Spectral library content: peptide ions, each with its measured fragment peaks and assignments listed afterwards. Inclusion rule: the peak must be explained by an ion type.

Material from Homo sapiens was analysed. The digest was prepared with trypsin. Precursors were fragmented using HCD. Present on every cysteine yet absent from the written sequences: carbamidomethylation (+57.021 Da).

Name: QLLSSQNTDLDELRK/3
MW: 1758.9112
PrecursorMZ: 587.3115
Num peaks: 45
101.071 42 a1
129.103 23 y1-18
130.087 12 y1-17
147.113 17 y1
173.129 21 int(LS-28)
183.113 12 int(LS-18)
198.087 11 int(SQ-18)
201.124 26 int(LS)
214.155 84 a2
216.098 43 int(SQ)
224.140 37 b2-18
225.123 17 b2-17
242.150 33 b2
303.214 15 y2
337.223 22 b3-18
338.207 23 b3-17
355.234 13 b3
387.229 22 y6^2
416.298 32 y3
424.256 13 b4-18
528.312 12 y4-17
543.777 13 y9-17^2
545.341 55 y4
552.288 25 y9^2
581.307 26 parent-18^3
607.312 20 y10-18^2
607.806 42 y10-17^2
616.316 12 y10^2
639.347 33 b6-18
650.829 12 y11-18^2
659.833 44 y11^2
660.374 81 y5
694.341 16 y12-18^2
694.837 26 y12-17^2
703.349 79 y12^2
751.385 13 y13-17^2
753.387 19 b7-18
759.891 30 y13^2
760.390 31 y13^2 M+1
773.452 79 y6
888.478 100 y7
969.461 20 b9-18
989.526 60 y8
1086.546 20 y9-17
1103.569 63 y9
Est. probability: 99%

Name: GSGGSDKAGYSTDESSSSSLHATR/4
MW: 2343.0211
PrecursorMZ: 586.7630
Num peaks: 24
175.119 43 y1
242.635 33 y4^2
276.165 26 y2
347.203 62 y3
429.725 43 y8^2
473.242 42 y9^2
484.264 100 y4
516.757 93 y10^2
572.276 59 y11-18^2
581.279 40 y11^2
582.261 45 parent-18^4
597.342 29 y5
638.788 74 y12^2
684.384 47 y6
689.316 39 y13^2
717.310 30 b9
732.828 26 y14^2
733.991 43 y22^3
771.412 72 y7
858.444 85 y8
878.393 23 y17^2
880.382 31 b10
945.474 71 y9
1032.509 63 y10
Est. probability: 99%